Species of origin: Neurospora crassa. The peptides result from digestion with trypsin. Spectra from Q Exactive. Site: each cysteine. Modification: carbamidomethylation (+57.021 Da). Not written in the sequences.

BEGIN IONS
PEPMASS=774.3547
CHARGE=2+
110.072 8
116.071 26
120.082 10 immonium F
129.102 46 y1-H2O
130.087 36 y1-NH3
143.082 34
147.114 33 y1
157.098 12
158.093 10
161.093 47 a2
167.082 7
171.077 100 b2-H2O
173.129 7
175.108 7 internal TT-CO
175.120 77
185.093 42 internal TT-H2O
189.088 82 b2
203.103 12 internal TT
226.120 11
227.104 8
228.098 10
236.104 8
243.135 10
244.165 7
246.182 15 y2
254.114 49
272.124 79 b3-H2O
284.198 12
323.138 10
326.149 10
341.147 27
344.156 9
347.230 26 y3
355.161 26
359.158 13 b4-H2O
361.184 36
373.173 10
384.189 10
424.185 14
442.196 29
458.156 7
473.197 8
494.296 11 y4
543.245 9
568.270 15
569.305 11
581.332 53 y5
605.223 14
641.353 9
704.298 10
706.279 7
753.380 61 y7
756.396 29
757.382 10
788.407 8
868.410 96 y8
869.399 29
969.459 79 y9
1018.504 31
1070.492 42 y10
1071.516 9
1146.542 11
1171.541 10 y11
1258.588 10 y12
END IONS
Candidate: TSTSTTTN[+0.9840]GDSFTVK (0.99)
Share of listed intensity explained: 57%
Backbone bonds with an ion: 12 of 14
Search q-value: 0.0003
Source protein: Probable pyridoxal 5'-phosphate synthase subunit pdx-1 (pdx-1, Q9C1K6)
Precursor neutral mass: 1546.695 Da
Order not fixed by the main ion series: T1-S2, G9-D10